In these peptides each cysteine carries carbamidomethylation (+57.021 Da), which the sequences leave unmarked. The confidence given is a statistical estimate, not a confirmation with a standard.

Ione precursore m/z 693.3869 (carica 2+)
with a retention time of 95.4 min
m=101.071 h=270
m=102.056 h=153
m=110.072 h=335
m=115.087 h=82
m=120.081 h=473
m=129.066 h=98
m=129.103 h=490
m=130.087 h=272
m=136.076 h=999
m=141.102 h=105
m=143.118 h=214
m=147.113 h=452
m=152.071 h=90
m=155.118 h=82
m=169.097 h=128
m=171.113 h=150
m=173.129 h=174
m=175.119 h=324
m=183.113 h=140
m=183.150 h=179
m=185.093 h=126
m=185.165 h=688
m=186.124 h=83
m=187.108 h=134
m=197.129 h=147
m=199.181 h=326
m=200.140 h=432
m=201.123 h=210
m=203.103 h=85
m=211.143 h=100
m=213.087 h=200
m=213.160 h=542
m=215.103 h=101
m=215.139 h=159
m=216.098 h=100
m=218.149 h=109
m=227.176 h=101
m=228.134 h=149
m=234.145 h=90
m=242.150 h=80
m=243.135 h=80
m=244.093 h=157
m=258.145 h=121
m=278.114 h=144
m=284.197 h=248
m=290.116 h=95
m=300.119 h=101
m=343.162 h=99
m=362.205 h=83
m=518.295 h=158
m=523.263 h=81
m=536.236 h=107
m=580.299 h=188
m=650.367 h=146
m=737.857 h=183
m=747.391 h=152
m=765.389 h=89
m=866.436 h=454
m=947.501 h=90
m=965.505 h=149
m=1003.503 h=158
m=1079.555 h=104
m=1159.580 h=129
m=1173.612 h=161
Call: IVAVDEQIGNLSK (prob. 99%)
Molecular formula: C60H104N16O21; Theoretical neutral mass: 1384.7562 Da; Share of listed intensity explained: 29%; Precursor neutral mass: 1384.759 Da; Residues whose order the peaks leave open: I1-V2, D5-I8, G9-L11
Peak assignments: 101.071 [imm. Q], 102.056 [imm. E], 129.103 [y1-H2O+], 130.087 [y1-NH3+], 147.113 [y1+], 185.165 [a2+], 213.160 [b2+], 234.145 [y2+], 284.197 [b3+], 518.295 [y5+], 1003.503 [y9+], 1173.612 [y11+]

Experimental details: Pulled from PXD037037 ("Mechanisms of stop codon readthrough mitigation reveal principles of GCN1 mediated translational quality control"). The study's record names Caenorhabditis elegans and Homo sapiens. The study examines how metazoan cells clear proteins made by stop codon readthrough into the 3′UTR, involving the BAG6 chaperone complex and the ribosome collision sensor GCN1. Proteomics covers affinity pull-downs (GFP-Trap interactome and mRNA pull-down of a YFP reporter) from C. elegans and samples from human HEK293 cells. Protease used: trypsin. Peptides were fragmented with HCD and the spectra were recorded on Q Exactive HF.